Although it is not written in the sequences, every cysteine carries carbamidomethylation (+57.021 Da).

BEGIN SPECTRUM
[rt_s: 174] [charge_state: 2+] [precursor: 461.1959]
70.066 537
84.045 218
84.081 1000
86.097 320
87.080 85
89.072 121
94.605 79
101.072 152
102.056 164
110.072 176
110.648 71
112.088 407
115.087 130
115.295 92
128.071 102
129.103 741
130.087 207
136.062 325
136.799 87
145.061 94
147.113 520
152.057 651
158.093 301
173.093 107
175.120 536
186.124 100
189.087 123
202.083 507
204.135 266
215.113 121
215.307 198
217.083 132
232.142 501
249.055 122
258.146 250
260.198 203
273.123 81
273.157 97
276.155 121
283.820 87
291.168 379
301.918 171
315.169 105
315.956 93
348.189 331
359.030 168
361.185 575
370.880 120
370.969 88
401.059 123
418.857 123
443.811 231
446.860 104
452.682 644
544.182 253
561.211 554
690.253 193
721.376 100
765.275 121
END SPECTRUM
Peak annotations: 175.120 (y1+) | 232.142 (y2+) | 361.185 (y3+) | 561.211 (b4+) | 690.253 (b5+) | 158.093 (y1-NH3+) | 215.113 (y2-NH3+) | 544.182 (b4-NH3+) | 452.682 (precursor-NH3++) | 84.045 (imm E-H2O) | 102.056 (imm E) | 112.088 (imm R-NH3)
Interpretation: RECDEGR
Confidence: 0.95
Mods: only the fixed ones; Formula: C33H56N14O15S; Theoretical neutral mass: 920.3770 Da; Mass error: +0.2 ppm; Explained intensity: 31%; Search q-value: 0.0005; From protein: Cullin-1 (CUL1, Q13616); Residues: 147-153; Precursor neutral mass: 920.377 Da

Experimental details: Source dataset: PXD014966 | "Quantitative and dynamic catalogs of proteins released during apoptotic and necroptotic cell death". The origin of the sample is Homo sapiens. The study maps proteins released by human myeloid cells undergoing TNF-induced apoptosis or necroptosis using label-free proteomics in time-course experiments. These runs are total proteomes of cells treated with vehicle, a caspase inhibitor, or TNF plus a SMAC mimetic for 1 to 7 hours. The sample: time: 7 h; method: label-free. Protease used: trypsin. Spectra were acquired by HCD fragmentation.